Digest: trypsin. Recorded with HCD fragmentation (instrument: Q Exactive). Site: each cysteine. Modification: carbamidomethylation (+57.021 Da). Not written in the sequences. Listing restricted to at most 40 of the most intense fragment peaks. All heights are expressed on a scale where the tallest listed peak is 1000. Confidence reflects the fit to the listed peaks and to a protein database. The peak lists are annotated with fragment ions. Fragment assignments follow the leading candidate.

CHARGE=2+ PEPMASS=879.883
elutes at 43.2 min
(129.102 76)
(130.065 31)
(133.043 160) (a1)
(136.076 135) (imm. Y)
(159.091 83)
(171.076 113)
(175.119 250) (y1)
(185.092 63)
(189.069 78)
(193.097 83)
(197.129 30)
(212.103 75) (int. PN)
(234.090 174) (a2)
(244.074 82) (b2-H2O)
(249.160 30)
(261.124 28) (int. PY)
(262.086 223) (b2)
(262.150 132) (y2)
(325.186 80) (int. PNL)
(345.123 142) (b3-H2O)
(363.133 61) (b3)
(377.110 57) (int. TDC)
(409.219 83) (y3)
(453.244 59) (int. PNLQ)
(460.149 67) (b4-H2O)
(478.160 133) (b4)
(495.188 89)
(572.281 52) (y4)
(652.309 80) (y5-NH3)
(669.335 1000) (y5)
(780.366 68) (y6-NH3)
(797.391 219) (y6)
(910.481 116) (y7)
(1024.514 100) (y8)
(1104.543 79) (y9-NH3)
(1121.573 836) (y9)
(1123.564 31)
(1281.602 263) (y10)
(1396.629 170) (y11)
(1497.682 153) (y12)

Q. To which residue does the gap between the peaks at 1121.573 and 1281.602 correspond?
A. A residue mass of 160.031, that of cysteine (C) with carbamidomethylation, matches the observed gap of 160.029.

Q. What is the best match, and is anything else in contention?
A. CTTDCPNLQPYFSR
Est. probability: 99%

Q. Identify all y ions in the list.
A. y1, y2, y3, y4, y5, y6, y7, y8, y9, y10, y11 and y12.

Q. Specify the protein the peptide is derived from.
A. Gamma-crystallin B (CRYGB, P07316), residues 19 to 32.

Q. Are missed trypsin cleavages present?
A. There are none.

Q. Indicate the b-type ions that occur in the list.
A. b2, b3 and b4.